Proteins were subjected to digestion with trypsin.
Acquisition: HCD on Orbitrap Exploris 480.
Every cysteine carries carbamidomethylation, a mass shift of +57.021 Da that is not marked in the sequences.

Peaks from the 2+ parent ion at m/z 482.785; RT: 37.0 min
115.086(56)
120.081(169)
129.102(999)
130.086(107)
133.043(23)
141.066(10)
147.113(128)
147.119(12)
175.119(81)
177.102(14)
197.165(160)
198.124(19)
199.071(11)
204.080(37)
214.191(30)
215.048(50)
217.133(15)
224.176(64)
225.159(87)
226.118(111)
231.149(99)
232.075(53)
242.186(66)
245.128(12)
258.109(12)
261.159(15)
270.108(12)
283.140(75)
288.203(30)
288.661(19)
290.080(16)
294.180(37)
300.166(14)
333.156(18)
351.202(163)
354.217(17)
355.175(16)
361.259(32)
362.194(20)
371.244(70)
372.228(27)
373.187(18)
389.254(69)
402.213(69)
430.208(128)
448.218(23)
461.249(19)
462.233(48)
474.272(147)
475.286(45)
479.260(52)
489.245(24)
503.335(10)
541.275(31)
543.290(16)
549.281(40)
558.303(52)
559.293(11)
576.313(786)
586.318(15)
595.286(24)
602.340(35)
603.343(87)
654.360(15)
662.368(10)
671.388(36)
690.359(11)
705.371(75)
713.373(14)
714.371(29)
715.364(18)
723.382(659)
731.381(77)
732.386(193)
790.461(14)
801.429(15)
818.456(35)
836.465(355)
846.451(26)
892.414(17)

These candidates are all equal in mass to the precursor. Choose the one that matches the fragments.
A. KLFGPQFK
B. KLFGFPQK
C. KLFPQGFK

C - KLFPQGFK. Totals of matched b and y ions: 11 for A, 10 for B and 13 for C.

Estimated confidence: very high
Fragment ions: 147.113 [y1], 294.180 [y2], 351.202 [y3], 479.260 [y4], 576.313 [y5], 288.661 [y5^2], 723.382 [y6], 362.194 [y6^2], 836.465 [y7], 242.186 [b2], 389.254 [b3], 671.388 [b6], 818.456 [b7], 129.102 [y1-H2O], 130.086 [y1-NH3], 461.249 [y4-H2O], 462.233 [y4-NH3], 224.176 [b2-H2O], 225.159 [b2-NH3], 371.244 [b3-H2O], 372.228 [b3-NH3], 654.360 [b6-NH3], 801.429 [b7-NH3], 214.191 [a2], 361.259 [a3], 790.461 [a7], 474.272 [precursor-NH3^2], 198.124 [int PQ-CO], 217.133 [int FP-CO], 226.118 [int PQ], 245.128 [int FP], 261.159 [int LF], 283.140 [int PQG], 333.156 [int QGF], 373.187 [int FPQ], 430.208 [int FPQG], 120.081 [immonium F]